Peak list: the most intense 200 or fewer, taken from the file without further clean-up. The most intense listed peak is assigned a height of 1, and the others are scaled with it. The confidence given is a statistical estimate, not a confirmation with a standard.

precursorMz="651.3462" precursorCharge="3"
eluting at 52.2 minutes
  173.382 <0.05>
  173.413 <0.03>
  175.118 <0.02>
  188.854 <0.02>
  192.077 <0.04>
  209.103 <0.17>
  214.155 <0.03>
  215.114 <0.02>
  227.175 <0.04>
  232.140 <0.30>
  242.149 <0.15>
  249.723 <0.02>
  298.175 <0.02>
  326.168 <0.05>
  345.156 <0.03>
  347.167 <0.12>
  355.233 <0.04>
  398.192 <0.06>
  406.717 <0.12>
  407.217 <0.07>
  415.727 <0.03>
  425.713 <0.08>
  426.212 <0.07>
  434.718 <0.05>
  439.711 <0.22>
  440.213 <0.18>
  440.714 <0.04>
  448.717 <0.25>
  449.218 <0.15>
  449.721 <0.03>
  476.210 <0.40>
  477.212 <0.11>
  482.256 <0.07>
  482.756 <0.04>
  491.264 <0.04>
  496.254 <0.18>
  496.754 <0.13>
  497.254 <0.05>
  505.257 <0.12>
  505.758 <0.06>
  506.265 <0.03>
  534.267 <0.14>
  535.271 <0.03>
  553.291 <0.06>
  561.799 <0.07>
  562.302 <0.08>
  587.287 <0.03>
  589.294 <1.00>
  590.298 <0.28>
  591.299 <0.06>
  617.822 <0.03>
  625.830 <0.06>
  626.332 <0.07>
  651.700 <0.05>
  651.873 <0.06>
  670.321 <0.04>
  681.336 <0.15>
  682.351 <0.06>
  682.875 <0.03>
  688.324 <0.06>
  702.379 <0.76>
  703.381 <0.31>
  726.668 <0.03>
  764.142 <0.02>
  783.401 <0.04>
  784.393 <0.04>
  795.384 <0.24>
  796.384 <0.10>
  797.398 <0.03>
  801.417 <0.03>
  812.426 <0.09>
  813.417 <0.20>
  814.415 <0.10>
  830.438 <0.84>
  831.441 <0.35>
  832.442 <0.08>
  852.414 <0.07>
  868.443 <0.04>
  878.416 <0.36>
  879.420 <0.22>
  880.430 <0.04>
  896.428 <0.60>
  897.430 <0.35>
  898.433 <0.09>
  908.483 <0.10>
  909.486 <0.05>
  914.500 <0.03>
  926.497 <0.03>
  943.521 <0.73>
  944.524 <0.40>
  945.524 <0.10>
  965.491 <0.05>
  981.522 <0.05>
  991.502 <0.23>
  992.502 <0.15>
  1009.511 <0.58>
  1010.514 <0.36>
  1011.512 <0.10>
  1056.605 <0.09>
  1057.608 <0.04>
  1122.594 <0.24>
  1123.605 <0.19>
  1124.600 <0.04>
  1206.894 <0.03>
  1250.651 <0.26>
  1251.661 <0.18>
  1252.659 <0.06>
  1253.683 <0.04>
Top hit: AHPDIFNTLLQILEDGR
Confidence: secure, 99%
Monoisotopic mass: 1951.0163 Da; Protein match: ATP-dependent Clp protease ATP-binding subunit ClpC1 (clpC1, A0A0D8FUM5); Residues: 642-658; Species: Ferrimicrobium acidiphilum; Residues whose order the peaks leave open: A1-H2, P3-I5
Assignments: 175.118: y1, 209.103: b2, 214.155: internal-LQ-CO, 215.114: y2-NH3, 227.175: internal-LL, 232.140: y2, 242.149: internal-LQ, 347.167: y3, 355.233: internal-LLQ, 398.192: b7 2+, 406.717: y7-H2O 2+, 407.217: y7-H2O 2+ isotope, 439.711: b8-H2O 2+, 440.213: b8-H2O 2+ isotope, 440.714: b8-H2O 2+ 2nd isotope, 448.717: b8 2+, 449.218: b8 2+ isotope, 449.721: b8 2+ 2nd isotope, 476.210: y4, 477.212: y4 isotope, 496.254: b9-H2O 2+, 496.754: b9-H2O 2+ isotope, 497.254: b9-H2O 2+ 2nd isotope, 505.257: b9 2+, 505.758: b9 2+ isotope, 534.267: b5, 535.271: b5 isotope, 553.291: b10-NH3 2+, 561.799: b10 2+, 562.302: b10 2+ isotope, 587.287: internal-PDIFN, 589.294: y5, 590.298: y5 isotope, 591.299: y5 2nd isotope, 625.830: b11 2+, 626.332: b11 2+ isotope, 681.336: b6, 702.379: y6, 703.381: y6 isotope, 795.384: b7, 796.384: b7 isotope, 812.426: y7-H2O, 813.417: y7-NH3, 814.415: y7-NH3 isotope, 830.438: y7, 831.441: y7 isotope, 832.442: y7 2nd isotope, 878.416: b8-H2O, 879.420: b8-H2O isotope, 880.430: b8-H2O 2nd isotope, 896.428: b8, 897.430: b8 isotope, 898.433: b8 2nd isotope, 926.497: y8-NH3, 943.521: y8, 944.524: y8 isotope, 945.524: y8 2nd isotope, 981.522: a9, 991.502: b9-H2O, 992.502: b9-H2O isotope, 1009.511: b9, 1010.514: b9 isotope, 1011.512: b9 2nd isotope, 1056.605: y9, 1057.608: y9 isotope, 1122.594: b10, 1123.605: b10 isotope, 1124.600: b10 2nd isotope, 1250.651: b11, 1251.661: b11 isotope, 1252.659: b11 2nd isotope, 1253.683: y11-H2O

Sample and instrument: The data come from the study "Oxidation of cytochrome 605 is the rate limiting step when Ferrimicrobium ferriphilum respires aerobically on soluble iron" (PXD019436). The sample was taken from Ferrimicrobium acidiphilum DSM 19497. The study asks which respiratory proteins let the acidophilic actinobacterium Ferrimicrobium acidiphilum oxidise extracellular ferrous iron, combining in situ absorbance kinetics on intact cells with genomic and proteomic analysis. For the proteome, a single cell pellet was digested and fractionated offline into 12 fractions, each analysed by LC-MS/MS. Recorded for this sample: strain: DSM 19497; material: cells. Digested with trypsin. Instrument and fragmentation method: Orbitrap Fusion, HCD.